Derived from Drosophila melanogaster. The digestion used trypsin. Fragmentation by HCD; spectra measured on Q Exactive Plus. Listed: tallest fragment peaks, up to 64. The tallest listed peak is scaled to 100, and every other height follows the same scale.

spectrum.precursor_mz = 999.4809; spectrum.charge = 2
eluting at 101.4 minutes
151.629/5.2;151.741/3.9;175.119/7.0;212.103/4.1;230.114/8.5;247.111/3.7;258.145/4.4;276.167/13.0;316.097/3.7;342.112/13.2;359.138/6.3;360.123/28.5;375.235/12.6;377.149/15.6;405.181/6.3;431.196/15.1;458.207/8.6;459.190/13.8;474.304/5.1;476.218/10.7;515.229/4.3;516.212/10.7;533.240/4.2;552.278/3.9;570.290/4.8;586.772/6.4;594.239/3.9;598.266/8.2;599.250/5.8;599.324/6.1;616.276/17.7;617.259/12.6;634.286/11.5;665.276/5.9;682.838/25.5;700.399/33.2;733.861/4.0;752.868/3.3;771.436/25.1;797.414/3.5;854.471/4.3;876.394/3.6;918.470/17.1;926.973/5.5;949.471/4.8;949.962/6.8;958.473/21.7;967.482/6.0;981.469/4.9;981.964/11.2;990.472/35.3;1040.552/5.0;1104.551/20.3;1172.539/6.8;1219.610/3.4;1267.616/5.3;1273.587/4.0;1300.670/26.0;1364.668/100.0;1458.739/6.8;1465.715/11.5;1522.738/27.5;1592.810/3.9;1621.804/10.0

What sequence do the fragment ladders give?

Precursor at m/z 999.4809 and 2+, hence neutral mass 1996.947 Da.

y ions in order from the C-terminus, measured from water plus a proton (19.018):
y1 175.119: +156.101 = R
y2 276.167: +101.048 = T
y3 375.235: +99.068 = V
y4 474.304: +99.069 = V
y6 700.399: +226.095 = a gap, perhaps E + P
y7 771.436: +71.037 = A
y8 918.470: +147.034 = M(+15.99)
y9 1104.551: +186.081 = W
y10 1267.616: +163.065 = Y
y11 1364.668: +97.052 = P
y12 1465.715: +101.047 = T
y13 1522.738: +57.023 = G
y14 1621.804: +99.066 = V
Difference between MH+ and the last y ion: 376.15 = a stretch that the mass alone does not identify

The b series is read from the N-terminus and starts from a proton (1.007):
b2 230.114: +229.107 = a gap, perhaps Q + T
b3 377.149: +147.035 = M(+15.99)
b4 476.218: +99.069 = V
b5 533.240: +57.022 = G
b6 634.286: +101.046 = T

These singly charged ions give only part of the sequence: (229.107 Da)M(+15.99)VGTPYWM(+15.99)A(226.095 Da)VVTR.

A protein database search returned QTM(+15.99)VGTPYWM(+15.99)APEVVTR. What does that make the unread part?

229.107 Da is QT, whose residues add up to 229.106.
226.095 Da is PE, whose residues add up to 226.095.
Total: 1996.939 Da calculated, 1996.947 Da from the precursor.

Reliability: 0.99
Matched peaks: 175.119 -> y1 | 276.167 -> y2 | 375.235 -> y3 | 474.304 -> y4 | 700.399 -> y6 | 771.436 -> y7 | 918.470 -> y8 | 1104.551 -> y9 | 1267.616 -> y10 | 1364.668 -> y11 | 682.838 -> y11 2+ | 1465.715 -> y12 | 1522.738 -> y13 | 1621.804 -> y14 | 230.114 -> b2 | 377.149 -> b3 | 476.218 -> b4 | 533.240 -> b5 | 634.286 -> b6 | 854.471 -> y8-CH4SO | 1040.552 -> y9-CH4SO | 1300.670 -> y11-CH4SO | 1458.739 -> y13-CH4SO | 752.868 -> y13-H2O 2+ | 212.103 -> b2-H2O | 359.138 -> b3-H2O | 360.123 -> b3-NH3 | 458.207 -> b4-H2O | 459.190 -> b4-NH3 | 515.229 -> b5-H2O | 516.212 -> b5-NH3 | 570.290 -> b6-CH4SO | 616.276 -> b6-H2O | 617.259 -> b6-NH3 | 876.394 -> b8-H2O | 967.482 -> prec-CH4SO 2+ | 990.472 -> prec-H2O 2+ | 247.111 -> int(M(+15.99)V) | 258.145 -> int(VGT) | 405.181 -> int(TM(+15.99)VG) | 594.239 -> int(PYWM(+15.99)) | 665.276 -> int(PYWM(+15.99)A)